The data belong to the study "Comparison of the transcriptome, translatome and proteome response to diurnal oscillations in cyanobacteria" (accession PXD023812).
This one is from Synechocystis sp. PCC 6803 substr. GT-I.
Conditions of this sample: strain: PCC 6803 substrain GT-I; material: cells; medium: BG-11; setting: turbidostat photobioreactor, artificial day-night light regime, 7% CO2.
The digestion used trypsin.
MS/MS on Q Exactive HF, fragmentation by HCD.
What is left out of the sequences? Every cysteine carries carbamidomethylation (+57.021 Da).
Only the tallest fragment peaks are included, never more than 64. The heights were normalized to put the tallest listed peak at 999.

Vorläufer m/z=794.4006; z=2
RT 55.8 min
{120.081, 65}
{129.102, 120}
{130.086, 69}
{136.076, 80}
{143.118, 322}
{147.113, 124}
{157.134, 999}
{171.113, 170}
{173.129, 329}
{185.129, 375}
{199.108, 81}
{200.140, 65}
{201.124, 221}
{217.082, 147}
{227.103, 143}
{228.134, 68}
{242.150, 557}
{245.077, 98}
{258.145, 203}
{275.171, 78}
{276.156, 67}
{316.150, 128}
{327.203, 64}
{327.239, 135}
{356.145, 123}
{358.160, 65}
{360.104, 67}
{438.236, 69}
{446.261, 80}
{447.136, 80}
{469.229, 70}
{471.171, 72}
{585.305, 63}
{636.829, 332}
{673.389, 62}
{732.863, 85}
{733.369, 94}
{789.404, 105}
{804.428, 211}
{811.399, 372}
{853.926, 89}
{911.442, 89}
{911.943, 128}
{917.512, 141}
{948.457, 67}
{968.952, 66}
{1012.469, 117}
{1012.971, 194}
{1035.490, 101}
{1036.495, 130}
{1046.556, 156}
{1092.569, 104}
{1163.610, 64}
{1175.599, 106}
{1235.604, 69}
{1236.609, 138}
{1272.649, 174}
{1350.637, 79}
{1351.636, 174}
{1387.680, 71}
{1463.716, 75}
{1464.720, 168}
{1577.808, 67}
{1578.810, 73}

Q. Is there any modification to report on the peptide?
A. The answer is no.

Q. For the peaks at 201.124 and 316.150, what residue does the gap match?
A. They sit 115.026 apart, and that matches aspartate (D) (residue mass 115.027).

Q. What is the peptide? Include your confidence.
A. SLDPEEIMQVAVEK
Estimated confidence: almost certain, 99%
Other candidates: none found

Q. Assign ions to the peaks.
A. 129.10 is y1-H2O; 130.09 is y1-NH3; 147.11 is y1; 173.13 is a2; 201.12 is b2; 258.15 is y2-H2O; 276.16 is y2; 316.15 is b3; 356.15 is internal PEE; 446.26 is y4; 469.23 is internal PEEI; 471.17 is internal DPEE; 636.83 is y11 2+; 673.39 is y6; 804.43 is y7; 917.51 is y8; 1046.56 is y9; 1175.60 is y10; 1272.65 is y11; 1387.68 is y12

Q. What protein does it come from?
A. histidine kinase (slr0484, Q55177), residues 240 to 253.